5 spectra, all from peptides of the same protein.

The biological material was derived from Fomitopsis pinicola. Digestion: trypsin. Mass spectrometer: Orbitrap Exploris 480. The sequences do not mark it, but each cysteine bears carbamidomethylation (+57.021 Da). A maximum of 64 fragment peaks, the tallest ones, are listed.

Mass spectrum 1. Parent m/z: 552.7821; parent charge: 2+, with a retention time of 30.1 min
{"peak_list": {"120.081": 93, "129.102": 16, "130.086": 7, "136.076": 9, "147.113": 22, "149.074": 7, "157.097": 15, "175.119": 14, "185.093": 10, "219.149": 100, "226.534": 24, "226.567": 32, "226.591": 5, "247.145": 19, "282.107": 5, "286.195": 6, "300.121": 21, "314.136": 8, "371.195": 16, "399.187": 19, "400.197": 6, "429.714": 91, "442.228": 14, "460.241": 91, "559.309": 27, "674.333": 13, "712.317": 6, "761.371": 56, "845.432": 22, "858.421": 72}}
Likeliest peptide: FVPSDVPSEK (99%)
Ions assigned:
120.08  F immonium
129.10  y1-H2O+
130.09  y1-NH3+
147.11  y1+
157.10  int PS-CO
185.09  int PS
219.15  a2+
247.15  b2+
282.11  int PSD-H2O
300.12  int PSD
314.14  int PSE
399.19  int VPSD
429.71  y8++
442.23  y4-H2O+
460.24  y4+
559.31  y5+
674.33  y6+
761.37  y7+
858.42  y8+

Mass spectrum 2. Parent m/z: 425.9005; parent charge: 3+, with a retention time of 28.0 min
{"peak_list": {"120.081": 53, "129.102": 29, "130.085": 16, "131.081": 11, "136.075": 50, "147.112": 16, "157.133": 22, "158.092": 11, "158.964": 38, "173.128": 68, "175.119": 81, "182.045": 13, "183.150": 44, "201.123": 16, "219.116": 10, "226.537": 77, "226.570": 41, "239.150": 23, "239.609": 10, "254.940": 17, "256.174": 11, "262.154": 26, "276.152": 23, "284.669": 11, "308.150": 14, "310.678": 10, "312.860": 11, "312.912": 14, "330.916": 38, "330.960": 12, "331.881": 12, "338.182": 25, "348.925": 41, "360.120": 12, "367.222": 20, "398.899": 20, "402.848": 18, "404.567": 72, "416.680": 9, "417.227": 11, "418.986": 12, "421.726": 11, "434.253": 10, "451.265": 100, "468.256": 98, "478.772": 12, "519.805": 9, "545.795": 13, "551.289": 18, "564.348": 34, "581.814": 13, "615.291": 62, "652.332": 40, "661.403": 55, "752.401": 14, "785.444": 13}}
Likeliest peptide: VRPDM[Oxidation]PIIYR (99%)
Ions assigned:
120.08  b2-NH3++
136.08  Y immonium
158.09  y1-NH3+
175.12  y1+
239.15  b2-NH3+
256.17  b2+
308.15  b5++
338.18  y2+
360.12  int PDM[Oxidation]
404.57  prec-CH4SO+++
451.27  y3+
468.26  b4+
551.29  b9++
564.35  y4+
615.29  b5+
661.40  y5+

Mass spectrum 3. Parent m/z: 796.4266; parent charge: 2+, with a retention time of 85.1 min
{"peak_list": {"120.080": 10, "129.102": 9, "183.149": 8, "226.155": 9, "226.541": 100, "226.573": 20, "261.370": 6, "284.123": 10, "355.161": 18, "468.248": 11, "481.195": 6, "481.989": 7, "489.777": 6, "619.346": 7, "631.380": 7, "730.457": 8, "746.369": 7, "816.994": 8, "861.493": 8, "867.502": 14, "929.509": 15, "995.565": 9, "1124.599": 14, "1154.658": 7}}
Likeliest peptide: [Gln->pyro-Glu]-QATAIEQHVLETLR (99%)
Ions assigned:
284.12  b3+
355.16  b4+
468.25  b5+
489.78  y8-NH3++
619.35  y10++
631.38  y5+
730.46  y6+
867.50  y7+
995.57  y8+
1124.60  y9+

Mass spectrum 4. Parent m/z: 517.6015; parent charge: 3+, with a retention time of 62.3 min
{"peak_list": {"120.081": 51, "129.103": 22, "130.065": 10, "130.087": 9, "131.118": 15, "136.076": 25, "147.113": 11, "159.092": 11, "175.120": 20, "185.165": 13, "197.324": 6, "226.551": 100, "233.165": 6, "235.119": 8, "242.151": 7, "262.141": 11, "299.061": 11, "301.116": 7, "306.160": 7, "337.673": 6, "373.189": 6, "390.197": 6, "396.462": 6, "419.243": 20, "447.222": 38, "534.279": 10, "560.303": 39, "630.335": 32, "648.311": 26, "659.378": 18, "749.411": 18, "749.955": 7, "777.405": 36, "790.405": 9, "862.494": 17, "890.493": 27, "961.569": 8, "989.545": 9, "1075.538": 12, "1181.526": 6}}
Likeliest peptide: LQPHGAWLNDLMR (99%)
Ions assigned:
159.09  W immonium
175.12  y1+
242.15  b2+
306.16  y2+
419.24  y3+
534.28  y4+
648.31  y5+
790.41  b7+
1075.54  y9+
Probable co-eluting peptide: RPYGVGFLVIGQDK, 3+, precursor 516.96. Ions: y1+ 147.11, y2+ 262.14, y3+ 390.20, y4+ 447.22, y5+ 560.30, b6+ 630.34, y6+ 659.38, b7+ 777.41, b8+ 890.49

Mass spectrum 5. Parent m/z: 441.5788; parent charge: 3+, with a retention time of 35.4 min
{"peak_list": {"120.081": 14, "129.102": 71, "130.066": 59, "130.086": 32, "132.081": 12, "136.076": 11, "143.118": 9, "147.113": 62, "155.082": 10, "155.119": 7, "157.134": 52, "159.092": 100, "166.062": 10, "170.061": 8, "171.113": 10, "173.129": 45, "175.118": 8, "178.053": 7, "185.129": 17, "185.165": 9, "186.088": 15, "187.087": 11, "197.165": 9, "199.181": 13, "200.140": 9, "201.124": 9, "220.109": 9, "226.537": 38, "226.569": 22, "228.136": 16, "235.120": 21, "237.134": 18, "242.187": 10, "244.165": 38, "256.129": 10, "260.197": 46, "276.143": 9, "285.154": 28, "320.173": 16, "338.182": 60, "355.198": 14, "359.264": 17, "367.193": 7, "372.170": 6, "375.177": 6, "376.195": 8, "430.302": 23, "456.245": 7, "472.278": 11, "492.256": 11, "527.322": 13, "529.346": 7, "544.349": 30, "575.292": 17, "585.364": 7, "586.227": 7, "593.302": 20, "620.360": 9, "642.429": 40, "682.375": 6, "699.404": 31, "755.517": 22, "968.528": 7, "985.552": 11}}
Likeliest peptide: TVHPGTWNAVIK (99%)
Ions assigned:
129.10  y1-H2O+
130.09  y1-NH3+
147.11  y1+
159.09  W immonium
173.13  a2+
201.12  b2+
242.19  y2-H2O+
256.13  int PGT
260.20  y2+
285.15  int NAV
320.17  b3-H2O+
338.18  b3+
359.26  y3+
430.30  y4+
492.26  b5+
527.32  y5-NH3+
544.35  y5+
575.29  b6-H2O+
593.30  b6+
968.53  y9-NH3+
985.55  y9+

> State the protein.
Uncharacterized protein (FOMPIDRAFT_161733, S8FP49, Fomitopsis schrenkii).

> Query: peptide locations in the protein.
QATAIEQHVLETLR (84-97), TVHPGTWNAVIK (252-263), VRPDMPIIYR (388-397), FVPSDVPSEK (439-448), LQPHGAWLNDLMR (697-709).

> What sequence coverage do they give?
The protein has 732 residues and they cover 59 of them (8%).